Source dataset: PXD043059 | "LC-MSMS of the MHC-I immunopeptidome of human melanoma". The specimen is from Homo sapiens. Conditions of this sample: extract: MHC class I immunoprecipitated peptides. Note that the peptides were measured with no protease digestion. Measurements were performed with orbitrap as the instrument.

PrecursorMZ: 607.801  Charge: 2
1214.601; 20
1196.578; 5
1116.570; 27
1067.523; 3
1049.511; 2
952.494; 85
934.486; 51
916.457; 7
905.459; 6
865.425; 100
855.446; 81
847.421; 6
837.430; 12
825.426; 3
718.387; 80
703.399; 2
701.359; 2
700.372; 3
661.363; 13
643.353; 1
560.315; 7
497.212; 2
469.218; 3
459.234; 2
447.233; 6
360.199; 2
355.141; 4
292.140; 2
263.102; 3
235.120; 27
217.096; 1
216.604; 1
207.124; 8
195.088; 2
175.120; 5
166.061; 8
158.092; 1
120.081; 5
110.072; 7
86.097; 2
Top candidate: FDPHGTLSGGAR
Assignment confidence: firm
Alternative assignments: none
PTMs: none
Explained intensity: 68%
Cleavages seen: 9 of 11
Protein's organism: Homo sapiens
Measured neutral mass: 1213.587 Da
Order not shown by the fragments: G9-A11
Interpreted peaks:
1214.601; 20 [?]
1196.578; 5 [?]
1116.570; 27 [?]
1067.523; 3 [y11]
1049.511; 2 [y11-H2O]
952.494; 85 [y10]
934.486; 51 [y10-H2O]
916.457; 7 [?]
905.459; 6 [?]
865.425; 100 [?]
855.446; 81 [y9]
847.421; 6 [?]
837.430; 12 [y9-H2O]
825.426; 3 [?]
718.387; 80 [y8]
703.399; 2 [?]
701.359; 2 [y8-NH3]
700.372; 3 [y8-H2O]
661.363; 13 [y7]
643.353; 1 [y7-H2O]
560.315; 7 [y6]
497.212; 2 [b4]
469.218; 3 [a4]
459.234; 2 [?]
447.233; 6 [y5]
360.199; 2 [y4]
355.141; 4 [?]
292.140; 2 [int PHG]
263.102; 3 [b2]
235.120; 27 [int PH]
217.096; 1 [?]
216.604; 1 [?]
207.124; 8 [int PH-CO]
195.088; 2 [int HG]
175.120; 5 [y1]
166.061; 8 [?]
158.092; 1 [y1-NH3]
120.081; 5 [imm. F]
110.072; 7 [imm. H]
86.097; 2 [imm. L/I]